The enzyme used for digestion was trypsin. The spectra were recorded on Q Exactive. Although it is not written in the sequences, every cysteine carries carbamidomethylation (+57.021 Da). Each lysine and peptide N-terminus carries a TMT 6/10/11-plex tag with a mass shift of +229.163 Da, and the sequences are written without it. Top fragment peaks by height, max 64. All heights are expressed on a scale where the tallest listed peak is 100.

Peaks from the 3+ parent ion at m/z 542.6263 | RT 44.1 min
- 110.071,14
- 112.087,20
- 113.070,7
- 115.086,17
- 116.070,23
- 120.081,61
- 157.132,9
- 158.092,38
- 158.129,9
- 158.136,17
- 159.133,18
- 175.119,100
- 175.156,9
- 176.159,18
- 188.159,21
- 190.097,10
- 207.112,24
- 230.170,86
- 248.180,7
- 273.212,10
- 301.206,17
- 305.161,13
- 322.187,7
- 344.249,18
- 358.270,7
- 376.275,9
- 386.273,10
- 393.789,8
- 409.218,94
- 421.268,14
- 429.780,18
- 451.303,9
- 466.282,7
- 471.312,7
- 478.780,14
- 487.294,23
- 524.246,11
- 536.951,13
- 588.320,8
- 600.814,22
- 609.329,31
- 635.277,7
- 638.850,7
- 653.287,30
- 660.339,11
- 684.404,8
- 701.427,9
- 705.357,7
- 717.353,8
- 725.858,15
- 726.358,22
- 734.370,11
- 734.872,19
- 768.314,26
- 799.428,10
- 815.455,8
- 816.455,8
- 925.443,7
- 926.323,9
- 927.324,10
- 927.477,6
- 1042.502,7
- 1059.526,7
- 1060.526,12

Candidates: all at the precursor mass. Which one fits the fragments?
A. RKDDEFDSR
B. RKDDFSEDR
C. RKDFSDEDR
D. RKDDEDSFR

Option D, RKDDEDSFR. Matched ions (b and y): 7 for A, 6 for B, 4 for C and 10 for D.

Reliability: 99%
Assigned peaks: 112.087 (R-NH3 immonium), 120.081 (F immonium), 158.092 (y(1)-NH3), 175.119 (y(1)), 230.170 (tag ion), 305.161 (y(2)-NH3), 322.187 (y(2)), 386.273 (b(1)), 409.218 (y(3)), 421.268 (b(3)-NH3²⁺), 429.780 (b(3)²⁺), 478.780 (b(4)-NH3²⁺), 487.294 (b(4)²⁺), 524.246 (y(4)), 536.951 (precursor-NH3³⁺), 588.320 (internal KDD), 600.814 (b(6)-NH3²⁺), 609.329 (b(6)²⁺), 635.277 (y(5)-H2O), 653.287 (y(5)), 768.314 (y(6))